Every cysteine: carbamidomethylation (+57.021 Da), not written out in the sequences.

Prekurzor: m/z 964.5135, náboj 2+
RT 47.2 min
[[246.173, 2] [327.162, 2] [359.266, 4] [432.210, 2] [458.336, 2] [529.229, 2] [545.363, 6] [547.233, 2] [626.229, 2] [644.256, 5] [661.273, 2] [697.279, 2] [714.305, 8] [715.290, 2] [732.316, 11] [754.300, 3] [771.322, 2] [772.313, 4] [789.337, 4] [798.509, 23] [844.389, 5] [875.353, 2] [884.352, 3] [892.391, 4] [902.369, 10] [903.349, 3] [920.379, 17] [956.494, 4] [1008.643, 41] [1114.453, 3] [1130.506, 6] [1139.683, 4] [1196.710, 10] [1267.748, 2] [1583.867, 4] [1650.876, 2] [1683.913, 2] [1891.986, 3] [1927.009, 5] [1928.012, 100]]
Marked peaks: 359.266 [y3 +LVK], 458.336 [y4 +V], 545.363 [y5 +S], 798.509 [y8 +PGV], 1008.643 [y10 +PL], 1139.683 [y11 +M], 1196.710 [y12 +G], 1267.748 [y13 +A], 1583.867 [y16 +SDN], 432.210 [b5], 547.233 [b6 +D], 661.273 [b7 +N], 732.316 [b8 +A], 789.337 [b9 +G], 920.379 [b10 +M], 1130.506 [b12 +PL], 327.162 [b4-H2O], 529.229 [b6-H2O], 644.256 [b7-NH3], 714.305 [b8-H2O], 715.290 [b8-NH3], 771.322 [b9-H2O], 772.313 [b9-NH3], 902.369 [b10-H2O], 903.349 [b10-NH3], 1928.012 [precursor]
Peptide matches: {"SGTVSDNAGMPLPGVSVLVK": 0.99}
Formula: C83H142N22O28S | Precursor error: +2.1 ppm | Intensity explained: 87% | Termini: one end was not made by the enzyme | Residues whose order the peaks leave open: S1-V4, P11-L12, P13-V15, L18-K20

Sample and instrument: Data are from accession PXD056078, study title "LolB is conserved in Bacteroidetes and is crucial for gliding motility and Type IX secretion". Biological source: Flavobacterium johnsoniae. Proteins were digested with trypsin. The mass spectrometer was timsTOF Pro.